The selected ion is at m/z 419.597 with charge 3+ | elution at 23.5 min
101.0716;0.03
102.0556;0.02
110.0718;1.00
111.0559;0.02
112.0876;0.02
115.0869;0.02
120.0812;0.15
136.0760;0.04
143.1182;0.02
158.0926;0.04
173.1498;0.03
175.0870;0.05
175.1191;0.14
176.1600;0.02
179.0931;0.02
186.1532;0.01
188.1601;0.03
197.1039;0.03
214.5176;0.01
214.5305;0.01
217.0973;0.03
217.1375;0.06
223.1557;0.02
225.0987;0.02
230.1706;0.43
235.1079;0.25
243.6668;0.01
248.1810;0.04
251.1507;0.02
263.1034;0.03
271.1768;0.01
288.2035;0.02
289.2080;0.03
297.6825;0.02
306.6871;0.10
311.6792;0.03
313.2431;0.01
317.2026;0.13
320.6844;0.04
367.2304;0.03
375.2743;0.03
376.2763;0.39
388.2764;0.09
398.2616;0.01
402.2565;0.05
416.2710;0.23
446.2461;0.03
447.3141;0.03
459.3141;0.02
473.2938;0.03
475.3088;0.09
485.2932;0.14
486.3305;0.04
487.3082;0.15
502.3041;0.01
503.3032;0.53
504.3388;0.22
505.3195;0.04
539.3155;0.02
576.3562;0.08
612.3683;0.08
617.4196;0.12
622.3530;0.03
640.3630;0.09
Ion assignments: y1 +K(tmt) (376.2763), y2 +Q (504.3388), y3 +L (617.4196), b2 +(tmt)-VS (416.2710), b3 +S (503.3032), b4 +H (640.3630), b4++ (320.6844), y2-NH3 (487.3082), b2-H2O (398.2616), b3-H2O (485.2932), b4-H2O (622.3530), b4-H2O++ (311.6792), a2 (388.2764), a3 (475.3088), a4 (612.3683), internal-SH-CO (197.1039), internal-HL-CO (223.1557), internal-SH (225.0987), internal-HL (251.1507), imm. Q (101.0716), imm. H (110.0718), tag ion (230.1706)
Proposed sequence: (tmt)-VSSHLQK(tmt) - high, 95%
Elemental formula: C50[13C]8H99N13[15N]2O15 | Calculated monoisotopic mass: 1255.7654 Da | Intensity explained: 67% | Bond coverage: 5 of 6 | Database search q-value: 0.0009 | Stretches of unproven order: V1-S2

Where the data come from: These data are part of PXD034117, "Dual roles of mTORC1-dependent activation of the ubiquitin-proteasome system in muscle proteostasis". Sample species: Mus musculus. Protease for the digest: trypsin. Spectra from Q Exactive HF.